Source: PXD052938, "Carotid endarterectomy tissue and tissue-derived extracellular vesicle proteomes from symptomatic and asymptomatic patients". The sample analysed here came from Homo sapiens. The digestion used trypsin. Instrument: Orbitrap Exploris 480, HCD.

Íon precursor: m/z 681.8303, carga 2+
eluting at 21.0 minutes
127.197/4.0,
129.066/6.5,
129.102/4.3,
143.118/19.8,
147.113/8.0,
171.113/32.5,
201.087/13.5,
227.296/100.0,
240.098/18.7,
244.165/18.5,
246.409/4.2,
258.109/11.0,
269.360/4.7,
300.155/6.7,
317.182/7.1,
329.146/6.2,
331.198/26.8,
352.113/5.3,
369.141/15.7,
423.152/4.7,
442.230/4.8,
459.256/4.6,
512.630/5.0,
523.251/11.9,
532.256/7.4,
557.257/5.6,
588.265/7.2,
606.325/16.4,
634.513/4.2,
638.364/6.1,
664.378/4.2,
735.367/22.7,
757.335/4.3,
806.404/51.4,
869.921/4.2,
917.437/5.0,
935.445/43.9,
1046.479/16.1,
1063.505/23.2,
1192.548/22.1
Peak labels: y1-H2O+ = 129.102, a2+ = 143.118, y1+ = 147.113, b2+ = 171.113, int(AE) = 201.087, int(EQ-H2O) = 240.098, y2+ = 244.165, int(EQ) = 258.109, b3+ = 300.155, int(AEQ) = 329.146, y3+ = 331.198, y4-NH3+ = 442.230, y4+ = 459.256, y9-H2O++ = 523.251, y9++ = 532.256, b5+ = 557.257, y10-NH3++ = 588.265, y5+ = 606.325, y6+ = 735.367, b7+ = 757.335, y7+ = 806.404, y8-H2O+ = 917.437, y8+ = 935.445, y9-NH3+ = 1046.479, y9+ = 1063.505, y10+ = 1192.548
Suggested sequence: VAEQEAEFQSPK
Probability: 99%
Chemical formula: C59H91N15O22; Calculated monoisotopic mass: 1361.6463 Da; Precursor mass error: -0.2 ppm; Share of listed intensity explained: 70%; Backbone bonds with an ion: 10 of 11; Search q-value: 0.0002; Protein: Inter-alpha-trypsin inhibitor heavy chain H4 (ITIH4, Q14624); Specificity: one end was not made by the enzyme; Order taken from the database: V1-A2